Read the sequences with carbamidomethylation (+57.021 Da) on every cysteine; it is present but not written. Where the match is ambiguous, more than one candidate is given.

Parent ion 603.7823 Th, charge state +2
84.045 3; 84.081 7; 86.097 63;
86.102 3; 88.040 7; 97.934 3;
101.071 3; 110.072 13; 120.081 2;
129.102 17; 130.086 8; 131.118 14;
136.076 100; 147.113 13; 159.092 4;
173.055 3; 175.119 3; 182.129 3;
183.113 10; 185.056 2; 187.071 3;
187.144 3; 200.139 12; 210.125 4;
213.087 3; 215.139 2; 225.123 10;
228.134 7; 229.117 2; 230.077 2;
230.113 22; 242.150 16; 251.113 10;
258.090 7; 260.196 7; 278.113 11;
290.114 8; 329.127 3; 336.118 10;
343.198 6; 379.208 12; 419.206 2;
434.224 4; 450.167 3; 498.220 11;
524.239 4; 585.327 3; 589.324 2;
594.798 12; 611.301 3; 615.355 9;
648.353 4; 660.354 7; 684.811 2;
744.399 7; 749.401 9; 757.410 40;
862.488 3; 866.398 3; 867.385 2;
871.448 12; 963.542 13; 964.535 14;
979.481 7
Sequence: DGYNPAEAEIK, 90%
PTMs: none; Formula: C52H79N13O20; Monoisotopic mass: 1205.5564 Da; Mass error: -5.3 ppm; Backbone bonds with an ion: 7 of 10; Taxon: Nematostella vectensis
Labelled peaks: immonium E-H2O 84.045; immonium K-NH3 84.081; immonium L/I 86.097; a_1+ 88.040; y_1-H2O+ 129.102; y_1-NH3+ 130.086; immonium Y 136.076; y_1+ 147.113; b_2+ 173.055; y_2+ 260.196; internal YN 278.113; b_3+ 336.118; y_7++ 379.208; b_4+ 450.167; internal PAEAE 498.220; y_5+ 589.324; internal PAEAEI 611.301; y_6+ 660.354; y_7+ 757.410; y_8+ 871.448

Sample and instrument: Sample from Nematostella vectensis. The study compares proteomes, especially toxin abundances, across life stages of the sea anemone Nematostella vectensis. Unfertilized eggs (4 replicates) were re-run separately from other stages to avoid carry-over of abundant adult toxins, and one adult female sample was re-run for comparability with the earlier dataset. For digestion, trypsin was used. Instrument: Q Exactive; fragmentation: HCD.